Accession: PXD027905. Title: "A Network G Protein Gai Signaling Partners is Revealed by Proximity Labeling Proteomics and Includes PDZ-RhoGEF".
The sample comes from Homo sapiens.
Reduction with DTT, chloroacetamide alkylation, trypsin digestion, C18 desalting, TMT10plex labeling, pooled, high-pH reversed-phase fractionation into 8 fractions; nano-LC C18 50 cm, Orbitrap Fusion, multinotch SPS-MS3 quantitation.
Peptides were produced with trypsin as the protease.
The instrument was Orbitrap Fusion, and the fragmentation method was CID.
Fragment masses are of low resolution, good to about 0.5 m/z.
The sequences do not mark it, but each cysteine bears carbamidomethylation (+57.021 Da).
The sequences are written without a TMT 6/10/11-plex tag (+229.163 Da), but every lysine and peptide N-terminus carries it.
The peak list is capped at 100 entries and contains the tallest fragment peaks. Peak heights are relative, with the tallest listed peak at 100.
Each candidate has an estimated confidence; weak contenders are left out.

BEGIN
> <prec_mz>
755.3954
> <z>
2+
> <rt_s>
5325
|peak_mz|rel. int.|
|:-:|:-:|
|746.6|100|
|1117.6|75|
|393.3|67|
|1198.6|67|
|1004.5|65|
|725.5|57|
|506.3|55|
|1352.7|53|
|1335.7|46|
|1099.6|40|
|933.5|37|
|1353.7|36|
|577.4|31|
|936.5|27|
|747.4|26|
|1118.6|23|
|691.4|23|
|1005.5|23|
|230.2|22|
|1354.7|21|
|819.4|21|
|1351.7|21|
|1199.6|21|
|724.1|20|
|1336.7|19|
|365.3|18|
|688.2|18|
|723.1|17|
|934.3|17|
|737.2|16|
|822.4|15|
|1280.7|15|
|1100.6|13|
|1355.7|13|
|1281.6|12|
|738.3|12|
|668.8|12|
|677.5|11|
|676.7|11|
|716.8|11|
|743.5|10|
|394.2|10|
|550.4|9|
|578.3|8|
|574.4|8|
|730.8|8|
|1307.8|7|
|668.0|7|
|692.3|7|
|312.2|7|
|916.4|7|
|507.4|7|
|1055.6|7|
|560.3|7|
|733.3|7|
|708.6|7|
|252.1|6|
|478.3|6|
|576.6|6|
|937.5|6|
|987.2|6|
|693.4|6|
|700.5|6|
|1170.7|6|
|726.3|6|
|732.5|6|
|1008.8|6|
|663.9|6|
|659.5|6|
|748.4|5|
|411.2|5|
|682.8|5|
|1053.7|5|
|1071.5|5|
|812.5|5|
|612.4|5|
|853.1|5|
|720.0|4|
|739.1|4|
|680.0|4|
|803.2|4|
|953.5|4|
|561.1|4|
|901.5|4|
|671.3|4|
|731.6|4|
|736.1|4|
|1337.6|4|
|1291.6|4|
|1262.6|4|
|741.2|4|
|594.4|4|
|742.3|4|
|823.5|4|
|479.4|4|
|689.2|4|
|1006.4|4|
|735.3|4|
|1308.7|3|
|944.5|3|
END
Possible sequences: {"YLANMNYVHR": "99%"}
Mass error: +0.1 ppm | Matched intensity: 58% | Protein: Ephrin type-A receptor 2 (EPHA2, P29317)
Interpreted peaks:
312.2: y2
411.2: y3
574.4: y4
688.2: y5
819.4: y6
933.5: y7
1004.5: y8
1117.6: y9
393.3: b1
506.3: b2
577.4: b3
691.4: b4
822.4: b5
936.5: b6
1099.6: b7
1198.6: b8
1335.7: b9
671.3: y5-NH3
916.4: y7-NH3
365.3: a1
478.3: a2
1071.5: a7
746.6: precursor-H2O++
507.4: b2 13C
578.3: b3 13C
689.2: y5 13C
692.3: b4 13C
823.5: b5 13C
934.3: y7 13C
937.5: b6 13C
1005.5: y8 13C
1118.6: y9 13C
1199.6: b8 13C
1336.7: b9 13C